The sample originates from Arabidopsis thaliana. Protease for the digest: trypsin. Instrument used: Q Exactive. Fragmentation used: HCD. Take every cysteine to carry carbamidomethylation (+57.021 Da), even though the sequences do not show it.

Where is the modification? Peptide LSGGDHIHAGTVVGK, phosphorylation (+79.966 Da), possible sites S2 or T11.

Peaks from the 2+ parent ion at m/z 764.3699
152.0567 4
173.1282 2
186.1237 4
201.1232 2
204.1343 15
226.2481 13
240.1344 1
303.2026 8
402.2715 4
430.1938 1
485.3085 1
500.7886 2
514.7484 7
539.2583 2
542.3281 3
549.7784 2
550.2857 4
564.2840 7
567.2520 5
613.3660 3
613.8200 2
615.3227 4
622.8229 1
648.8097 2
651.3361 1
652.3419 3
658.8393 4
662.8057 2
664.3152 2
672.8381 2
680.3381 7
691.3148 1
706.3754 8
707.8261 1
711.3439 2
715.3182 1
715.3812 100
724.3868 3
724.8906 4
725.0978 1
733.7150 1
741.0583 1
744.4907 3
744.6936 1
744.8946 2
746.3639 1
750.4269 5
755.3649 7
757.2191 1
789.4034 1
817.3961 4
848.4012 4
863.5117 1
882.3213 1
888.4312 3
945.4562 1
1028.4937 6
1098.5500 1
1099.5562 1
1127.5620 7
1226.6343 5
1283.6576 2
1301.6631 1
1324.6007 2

Take b6 at 567.2520, b7 at 680.3381 and y8 at 848.4012: this evidence fits T11 and not S2. Answer: T11 (LSGGDHIHAGT(+79.97)VVGK).

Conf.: secure
Marked peaks: a2 = 173.13, y2-18 = 186.12, b2 = 201.12, y2 = 204.13, b3-18 = 240.13, y3 = 303.20, y4 = 402.27, b5 = 430.19, y5-98 = 485.31, y10-98(2+) = 500.79, b11-98(2+) = 514.75, a6 = 539.26, y6-98 = 542.33, y10(2+) = 549.78, b12-98(2+) = 564.28, b6 = 567.25, y7-98 = 613.37, b13-98(2+) = 613.82, y13-98(2+) = 615.32, a7 = 652.34, y14-98(2+) = 658.84, b13(2+) = 662.81, y13(2+) = 664.32, b7 = 680.34, b14(2+) = 691.31, y14(2+) = 707.83, y7 = 711.34, prec-98(2+) = 715.38, y8-98 = 750.43, prec-18(2+) = 755.36, a8 = 789.40, b8 = 817.40, y8 = 848.40, y9-98 = 863.51, b9 = 888.43, b10 = 945.46, b11-98 = 1028.49, y10 = 1098.55, y10 isotope = 1099.56, b12-98 = 1127.56, b13-98 = 1226.63, b14-98 = 1283.66, b13 = 1324.60